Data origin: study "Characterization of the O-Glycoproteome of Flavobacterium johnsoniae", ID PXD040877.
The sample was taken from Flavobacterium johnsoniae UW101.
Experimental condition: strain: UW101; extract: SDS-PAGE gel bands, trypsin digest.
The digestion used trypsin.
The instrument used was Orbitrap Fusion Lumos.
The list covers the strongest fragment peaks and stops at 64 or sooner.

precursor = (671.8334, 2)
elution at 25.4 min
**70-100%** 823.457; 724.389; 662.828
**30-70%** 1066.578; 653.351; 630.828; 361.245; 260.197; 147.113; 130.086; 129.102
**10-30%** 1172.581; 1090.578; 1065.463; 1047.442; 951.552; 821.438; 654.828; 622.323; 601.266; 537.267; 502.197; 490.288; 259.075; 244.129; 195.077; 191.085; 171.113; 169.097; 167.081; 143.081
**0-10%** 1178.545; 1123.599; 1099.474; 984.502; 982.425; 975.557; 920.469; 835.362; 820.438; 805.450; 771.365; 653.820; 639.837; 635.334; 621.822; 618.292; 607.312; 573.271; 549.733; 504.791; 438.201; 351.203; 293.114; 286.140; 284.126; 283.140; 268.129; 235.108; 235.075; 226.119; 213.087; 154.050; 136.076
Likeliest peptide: [Acetyl]-SM[Oxidation]DKVAYETLK (90%)
Mods: acetylation on the N-terminus and oxidation on M2 | Elemental formula: C58H95N13O21S | Monoisotopic mass: 1341.6486 Da | Mass error: +2.7 ppm | Matched intensity: 66% | Backbone bonds with an ion: 10 of 10 | Taxon: Flavobacterium johnsoniae
What each peak is:
129.102	y1-H2O
130.086	y1-NH3
136.076	imm(Y)
147.113	y1
171.113	internal-VA
213.087	b2-CH4SO
235.108	internal-AY
244.129	internal-DK
259.075	b2-H2O
260.197	y2
293.114	internal-YE
361.245	y3
490.288	y4
502.197	b4-H2O
601.266	b5-H2O
607.312	y10^2
639.837	precursor-CH4SO^2
653.351	y5
662.828	precursor-H2O^2
724.389	y6
805.450	y7-H2O
823.457	y7
835.362	b7-H2O
951.552	y8
982.425	b8
1065.463	b9-H2O
1066.578	y9
1178.545	b10-H2O